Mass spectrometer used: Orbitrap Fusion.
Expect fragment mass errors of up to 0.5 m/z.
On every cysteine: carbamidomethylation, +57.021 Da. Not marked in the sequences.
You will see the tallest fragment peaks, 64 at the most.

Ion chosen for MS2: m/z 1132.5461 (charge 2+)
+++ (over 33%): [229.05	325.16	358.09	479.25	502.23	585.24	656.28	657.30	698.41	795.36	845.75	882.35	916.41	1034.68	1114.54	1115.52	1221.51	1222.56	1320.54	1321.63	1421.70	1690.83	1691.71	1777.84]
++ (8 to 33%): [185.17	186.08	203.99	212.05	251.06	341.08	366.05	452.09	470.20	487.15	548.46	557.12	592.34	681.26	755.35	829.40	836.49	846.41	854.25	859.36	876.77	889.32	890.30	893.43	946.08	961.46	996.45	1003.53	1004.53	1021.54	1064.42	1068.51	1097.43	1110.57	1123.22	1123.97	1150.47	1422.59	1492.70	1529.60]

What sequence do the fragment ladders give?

Charge 2+ and m/z 1132.5461 put the neutral mass of the precursor at 2263.078 Da.

The y ladder begins at 19.018 (water plus a proton) and is read from the C-terminus:
y? 479.25: +460.23 = an unassigned stretch
y? 592.34: +113.09 = L/I
y? 836.49: +244.15 = a gap, perhaps D + E, or F + P, or L/I + M, or M(+15.99) + P
y? 893.43: +56.94 = G
y? 1021.54: +128.11 = K/Q
y? 1150.47: +128.93 = E
y? 1221.51: +71.04 = A
y? 1320.54: +99.03 = V
y? 1421.70: +101.16 = T
y? 1492.70: +71.00 = A
y? 1690.83: +198.13 = a gap, perhaps P + T, or V + V
y? 1777.84: +87.01 = S
Remaining mass between the last y ion and MH+: 486.24 = an unassigned stretch

b series, N-terminal end first, starting from the mass of a proton (1.007):
b2 229.05: +228.04 = a gap, perhaps D + L/I, or E + V, or M + P, or N + N
b3 358.09: +129.04 = E
b4 487.15: +129.06 = E
b? 1114.54: +627.39 = an unassigned stretch

Sequence with mass gaps: [gap 228.04]EES[gap 198.13]ATVAE(K/Q)G[gap 244.15]L[gap 460.23]. L stands for leucine or isoleucine, which have the same mass.

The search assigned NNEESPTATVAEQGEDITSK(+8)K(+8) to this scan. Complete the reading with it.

228.04 Da is NN, whose residues add up to 228.086.
198.13 Da is PT, whose residues add up to 198.100.
244.15 Da is ED, whose residues add up to 244.070.
460.23 Da is TSK(+8)K(+8), whose residues add up to 460.298.
Calculated mass 2263.079 Da; observed 2263.078 Da.

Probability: 0.99
Ion assignments:
b2-NH3	212.05
b2	229.05
b3-NH3	341.08
b3	358.09
y4	479.25
b4	487.15
b5-NH3	557.12
y5	592.34
b7-NH3	755.35
y7	836.49
y16++	845.75
y17++	889.32
y8	893.43
y9-H2O	1003.53
y9	1021.54
b11-NH3	1097.43
b11	1114.54
b11 iso1	1115.52
y10	1150.47
y11	1221.51
y11 iso1	1222.56
y12	1320.54
y12 iso1	1321.63
y13	1421.70
y13 iso1	1422.59
y14	1492.70
a15	1529.60
y16	1690.83
y16 iso1	1691.71
y17	1777.84